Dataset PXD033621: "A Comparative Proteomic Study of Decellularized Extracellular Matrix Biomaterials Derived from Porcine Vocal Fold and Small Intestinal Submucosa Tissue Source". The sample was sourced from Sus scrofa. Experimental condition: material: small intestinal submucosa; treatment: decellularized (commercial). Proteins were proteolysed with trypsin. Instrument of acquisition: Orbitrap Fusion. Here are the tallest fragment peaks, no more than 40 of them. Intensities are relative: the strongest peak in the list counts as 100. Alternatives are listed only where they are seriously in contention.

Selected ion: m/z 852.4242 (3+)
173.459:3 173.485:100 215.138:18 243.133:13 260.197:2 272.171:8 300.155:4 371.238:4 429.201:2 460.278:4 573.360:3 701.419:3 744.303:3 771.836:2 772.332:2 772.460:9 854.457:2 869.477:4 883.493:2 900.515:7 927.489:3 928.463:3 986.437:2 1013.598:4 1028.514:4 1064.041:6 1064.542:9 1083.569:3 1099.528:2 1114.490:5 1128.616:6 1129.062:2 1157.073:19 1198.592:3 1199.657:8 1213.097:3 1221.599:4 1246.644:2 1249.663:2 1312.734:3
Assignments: y2 260.197 | y4 460.278 | y5 573.360 | y6 701.419 | y7 772.460 | y8 900.515 | y9 1013.598 | y10 1128.616 | y11 1199.657 | y12 1312.734 | y16++ 927.489 | y18++ 1028.514 | y19++ 1064.041 | y21++ 1157.073 | y22++ 1221.599 | b2 243.133 | b3 300.155 | b4 429.201 | b14++ 771.836 | y8-NH3 883.493 | y22-NH3++ 1213.097 | a2 215.138 | b14++ 13C 772.332 | y19++ 13C 1064.542
Peptide call: LEGEASDFHEQIADLQAQIAELK (0.99)
Mods: none; Bonds covered: 16 of 22; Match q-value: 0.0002; Residues the ladder does not order: S6-D7, F8-Q11, A20-E21, L22-K23